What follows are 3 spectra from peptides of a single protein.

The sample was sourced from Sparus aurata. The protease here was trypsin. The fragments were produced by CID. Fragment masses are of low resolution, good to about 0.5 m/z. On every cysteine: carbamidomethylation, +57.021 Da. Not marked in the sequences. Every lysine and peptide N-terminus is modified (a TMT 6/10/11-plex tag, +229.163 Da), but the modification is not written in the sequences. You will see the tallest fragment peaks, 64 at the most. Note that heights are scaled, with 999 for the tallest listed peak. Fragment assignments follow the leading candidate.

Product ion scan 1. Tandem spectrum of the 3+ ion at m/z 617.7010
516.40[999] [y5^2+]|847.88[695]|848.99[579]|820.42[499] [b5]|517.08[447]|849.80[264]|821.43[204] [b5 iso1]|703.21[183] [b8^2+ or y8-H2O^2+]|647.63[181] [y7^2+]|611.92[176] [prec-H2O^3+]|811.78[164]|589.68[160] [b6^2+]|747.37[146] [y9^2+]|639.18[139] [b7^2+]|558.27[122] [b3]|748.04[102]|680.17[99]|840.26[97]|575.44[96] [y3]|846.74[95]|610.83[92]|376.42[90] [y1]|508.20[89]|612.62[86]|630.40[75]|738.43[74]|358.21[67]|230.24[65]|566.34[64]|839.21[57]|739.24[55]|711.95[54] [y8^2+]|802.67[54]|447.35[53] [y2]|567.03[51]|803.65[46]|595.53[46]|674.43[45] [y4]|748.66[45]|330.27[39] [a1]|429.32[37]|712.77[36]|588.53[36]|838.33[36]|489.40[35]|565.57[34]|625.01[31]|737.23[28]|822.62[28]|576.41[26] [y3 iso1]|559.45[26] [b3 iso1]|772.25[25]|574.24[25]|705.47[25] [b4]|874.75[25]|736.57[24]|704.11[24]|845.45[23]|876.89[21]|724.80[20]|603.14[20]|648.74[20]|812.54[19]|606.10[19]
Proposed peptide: QAEFDKVQAK (confidence 99%)

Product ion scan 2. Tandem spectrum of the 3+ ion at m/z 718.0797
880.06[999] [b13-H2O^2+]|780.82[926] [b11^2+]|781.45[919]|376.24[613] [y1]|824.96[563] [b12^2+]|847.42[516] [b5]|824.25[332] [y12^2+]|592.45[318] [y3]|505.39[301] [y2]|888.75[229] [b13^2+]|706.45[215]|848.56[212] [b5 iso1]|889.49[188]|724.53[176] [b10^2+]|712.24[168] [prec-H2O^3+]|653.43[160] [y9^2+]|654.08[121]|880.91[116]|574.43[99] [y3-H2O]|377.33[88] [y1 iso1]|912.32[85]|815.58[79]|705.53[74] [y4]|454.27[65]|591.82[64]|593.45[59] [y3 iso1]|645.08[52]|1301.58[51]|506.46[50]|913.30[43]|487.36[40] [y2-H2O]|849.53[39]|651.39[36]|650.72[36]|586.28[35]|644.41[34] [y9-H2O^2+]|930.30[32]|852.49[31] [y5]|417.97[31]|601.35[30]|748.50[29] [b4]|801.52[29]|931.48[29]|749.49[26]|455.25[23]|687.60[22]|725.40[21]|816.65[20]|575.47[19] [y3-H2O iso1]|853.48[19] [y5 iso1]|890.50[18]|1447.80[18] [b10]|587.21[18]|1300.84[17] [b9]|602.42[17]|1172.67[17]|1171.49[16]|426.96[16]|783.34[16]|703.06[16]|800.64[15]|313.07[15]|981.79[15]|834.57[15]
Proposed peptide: IYELVPNLEFLSEK (confidence 99%)

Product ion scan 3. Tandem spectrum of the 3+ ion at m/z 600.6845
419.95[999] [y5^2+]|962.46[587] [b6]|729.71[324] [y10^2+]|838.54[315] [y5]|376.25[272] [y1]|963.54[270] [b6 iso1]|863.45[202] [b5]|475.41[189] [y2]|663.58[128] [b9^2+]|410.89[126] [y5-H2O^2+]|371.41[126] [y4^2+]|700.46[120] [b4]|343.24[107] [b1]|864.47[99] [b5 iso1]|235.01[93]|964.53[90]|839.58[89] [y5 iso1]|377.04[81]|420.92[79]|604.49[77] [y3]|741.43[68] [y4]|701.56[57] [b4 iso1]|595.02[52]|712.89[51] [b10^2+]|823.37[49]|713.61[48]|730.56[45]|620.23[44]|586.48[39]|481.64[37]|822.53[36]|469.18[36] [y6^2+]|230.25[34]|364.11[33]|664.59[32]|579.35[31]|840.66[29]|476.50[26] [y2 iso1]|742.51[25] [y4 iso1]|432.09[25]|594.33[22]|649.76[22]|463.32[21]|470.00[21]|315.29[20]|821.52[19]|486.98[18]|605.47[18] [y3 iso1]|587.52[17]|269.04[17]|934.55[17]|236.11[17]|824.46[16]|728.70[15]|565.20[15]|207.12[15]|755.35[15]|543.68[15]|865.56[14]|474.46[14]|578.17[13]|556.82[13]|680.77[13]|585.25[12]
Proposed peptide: LPPYYVPHEVK (confidence 99%)

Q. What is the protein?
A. Dynein axonemal heavy chain 8 (DNAH8, A0A671YVZ2).